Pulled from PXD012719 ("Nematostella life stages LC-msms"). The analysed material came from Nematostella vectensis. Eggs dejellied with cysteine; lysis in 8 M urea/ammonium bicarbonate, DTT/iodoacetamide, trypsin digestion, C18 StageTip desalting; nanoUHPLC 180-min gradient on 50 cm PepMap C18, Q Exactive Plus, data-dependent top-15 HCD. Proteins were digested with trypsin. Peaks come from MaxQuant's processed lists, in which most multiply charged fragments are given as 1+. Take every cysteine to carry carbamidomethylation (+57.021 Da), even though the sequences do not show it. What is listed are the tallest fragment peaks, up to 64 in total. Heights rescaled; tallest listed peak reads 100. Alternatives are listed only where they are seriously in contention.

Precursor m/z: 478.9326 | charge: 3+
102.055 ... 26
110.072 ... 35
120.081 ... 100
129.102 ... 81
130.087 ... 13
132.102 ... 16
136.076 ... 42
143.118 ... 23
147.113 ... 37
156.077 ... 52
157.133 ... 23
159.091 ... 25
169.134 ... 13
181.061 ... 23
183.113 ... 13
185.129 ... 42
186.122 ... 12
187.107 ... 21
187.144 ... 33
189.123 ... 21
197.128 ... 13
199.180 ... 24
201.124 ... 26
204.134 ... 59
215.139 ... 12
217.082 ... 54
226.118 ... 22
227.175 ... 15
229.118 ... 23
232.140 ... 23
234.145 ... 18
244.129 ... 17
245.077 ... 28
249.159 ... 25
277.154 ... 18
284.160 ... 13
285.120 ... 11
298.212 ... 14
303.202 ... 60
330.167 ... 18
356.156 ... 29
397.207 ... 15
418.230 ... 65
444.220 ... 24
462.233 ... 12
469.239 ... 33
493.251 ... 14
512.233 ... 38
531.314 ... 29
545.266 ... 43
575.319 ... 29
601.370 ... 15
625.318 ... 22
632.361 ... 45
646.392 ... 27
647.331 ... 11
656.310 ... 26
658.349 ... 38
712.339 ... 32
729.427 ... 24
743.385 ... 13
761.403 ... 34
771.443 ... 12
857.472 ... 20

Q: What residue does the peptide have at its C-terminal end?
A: Residue: lysine (K).

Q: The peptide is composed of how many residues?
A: 13 residues long.

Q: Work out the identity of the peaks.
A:
147.113,y1 +K
204.134,y2 +G
303.202,y3 +V
418.230,y4 +D
531.314,y5 +I
632.361,y6 +T
761.403,y7 +E
229.118,b2 +ID
575.319,b5 +KFA
129.102,y1-H2O
130.087,y1-NH3
186.122,y2-H2O
187.107,y2-NH3
244.129,b4-NH3^2+
201.124,a2
330.167,int. VET
462.233,int. DKFA
102.055,immonium E
120.081,immonium F

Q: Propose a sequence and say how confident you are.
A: IDKFAVETIDVGK, high

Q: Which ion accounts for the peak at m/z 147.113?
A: The annotation at m/z 147.113 is y1, which stands for the last residue (K), charge 1+.

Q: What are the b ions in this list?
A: b2 and b5.

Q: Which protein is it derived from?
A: PLAT domain-containing protein (NEMVEDRAFT_v1g60205, A7RES4), residues 212 to 224.

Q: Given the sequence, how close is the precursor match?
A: Calculated m/z 478.9328 implies an error of -0.4 ppm.